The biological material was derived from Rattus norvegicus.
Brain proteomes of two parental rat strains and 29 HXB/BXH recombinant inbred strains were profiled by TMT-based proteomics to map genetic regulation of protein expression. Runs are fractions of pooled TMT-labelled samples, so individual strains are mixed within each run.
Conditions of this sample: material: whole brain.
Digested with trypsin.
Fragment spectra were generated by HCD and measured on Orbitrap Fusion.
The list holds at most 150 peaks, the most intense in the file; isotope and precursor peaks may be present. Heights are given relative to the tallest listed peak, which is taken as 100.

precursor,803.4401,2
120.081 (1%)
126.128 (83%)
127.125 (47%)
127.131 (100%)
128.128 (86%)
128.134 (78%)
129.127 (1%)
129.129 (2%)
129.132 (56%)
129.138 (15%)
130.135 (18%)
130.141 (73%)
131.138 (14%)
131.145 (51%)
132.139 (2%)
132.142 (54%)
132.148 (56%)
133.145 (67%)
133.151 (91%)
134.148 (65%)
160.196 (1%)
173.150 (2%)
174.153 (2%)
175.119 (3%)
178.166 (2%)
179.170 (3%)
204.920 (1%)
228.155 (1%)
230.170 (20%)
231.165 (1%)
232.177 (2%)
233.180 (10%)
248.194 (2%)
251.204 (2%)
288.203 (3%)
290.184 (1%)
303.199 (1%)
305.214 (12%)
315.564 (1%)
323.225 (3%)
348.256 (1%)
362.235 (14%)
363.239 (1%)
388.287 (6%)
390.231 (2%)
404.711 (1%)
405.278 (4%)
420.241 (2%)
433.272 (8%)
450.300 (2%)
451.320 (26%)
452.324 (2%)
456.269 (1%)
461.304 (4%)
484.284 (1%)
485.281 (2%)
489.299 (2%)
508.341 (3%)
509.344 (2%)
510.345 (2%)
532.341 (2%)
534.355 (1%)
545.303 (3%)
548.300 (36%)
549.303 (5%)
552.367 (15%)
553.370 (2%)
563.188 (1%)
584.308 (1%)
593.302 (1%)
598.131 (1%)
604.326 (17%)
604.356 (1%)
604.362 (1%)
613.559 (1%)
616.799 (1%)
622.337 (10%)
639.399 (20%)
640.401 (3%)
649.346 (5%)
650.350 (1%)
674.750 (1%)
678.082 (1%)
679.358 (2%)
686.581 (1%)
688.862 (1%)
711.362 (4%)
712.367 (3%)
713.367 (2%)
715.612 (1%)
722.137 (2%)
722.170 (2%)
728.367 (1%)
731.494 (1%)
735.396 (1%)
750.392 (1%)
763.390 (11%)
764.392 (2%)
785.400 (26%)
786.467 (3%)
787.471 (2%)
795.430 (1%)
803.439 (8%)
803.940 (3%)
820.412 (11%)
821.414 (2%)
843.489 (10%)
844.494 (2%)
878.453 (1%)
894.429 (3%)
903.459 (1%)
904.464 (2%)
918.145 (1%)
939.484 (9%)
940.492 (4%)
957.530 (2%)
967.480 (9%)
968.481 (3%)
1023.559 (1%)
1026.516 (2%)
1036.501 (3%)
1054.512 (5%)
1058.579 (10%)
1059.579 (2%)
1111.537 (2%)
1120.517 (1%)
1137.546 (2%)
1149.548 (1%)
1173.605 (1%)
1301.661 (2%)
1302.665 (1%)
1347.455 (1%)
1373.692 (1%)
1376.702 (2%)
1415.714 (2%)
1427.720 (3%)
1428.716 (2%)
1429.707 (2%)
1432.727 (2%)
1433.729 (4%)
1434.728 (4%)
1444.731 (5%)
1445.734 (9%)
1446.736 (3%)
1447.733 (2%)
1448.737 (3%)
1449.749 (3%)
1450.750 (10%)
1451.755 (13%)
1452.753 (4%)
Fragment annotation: 451.320: y1 +K[+304.2071] | 552.367: y2 +T | 639.399: y3 +S | 786.467: y4 +F | 843.489: y5 +G | 957.530: y6 +N | 1058.579: y7 +T | 1173.605: y8 +D | 362.235: b1 +[+304.2071]-G | 433.272: b2 +A | 548.300: b3 +D | 649.346: b4 +T | 763.390: b5 +N | 820.412: b6 +G | 967.480: b7 +F | 1054.512: b8 +S | 534.355: y2-18 | 1036.501: b8-18 | 1137.546: b9-18 | 405.278: a2 | 735.396: a5 | 939.484: a7 | 1026.516: a8 | 803.439: precursor^2+ | 120.081: Imm-F | 305.214: cleaved tag | 126.128: tag reporter | 127.125: tag reporter | 127.131: tag reporter | 128.128: tag reporter | 128.134: tag reporter | 129.127: tag reporter | 129.129: tag reporter | 129.132: tag reporter | 129.138: tag reporter | 130.135: tag reporter | 130.141: tag reporter | 131.138: tag reporter | 131.145: tag reporter | 132.139: tag reporter | 132.142: tag reporter | 132.148: tag reporter | 133.145: tag reporter | 133.151: tag reporter | 134.148: tag reporter | 363.239: b1 isotope | 452.324: y1 isotope | 549.303: b3 isotope | 553.370: y2 isotope | 640.401: y3 isotope | 650.350: b4 isotope | 764.392: b5 isotope | 787.471: y4 isotope | 803.940: precursor^2+ isotope | 821.414: b6 isotope | 844.494: y5 isotope | 940.492: a7 isotope | 968.481: b7 isotope | 1059.579: y7 isotope
Interpretation: [+304.2071]-GADTNGFSTK[+304.2071] (99%)
Mods: a TMTpro tag on the N-terminus and a TMTpro tag on K10; Molecular formula: C57[13C]14H114N14[15N]4O23; Monoisotopic mass: 1604.8655 Da; Matched intensity: 81%; Bonds covered: 9 of 9; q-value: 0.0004; Protein match: UPF0729 protein C18orf32 homolog (B1WC88); Protein positions: 52-61; Neutral mass: 1604.866 Da; Order not shown by the fragments: none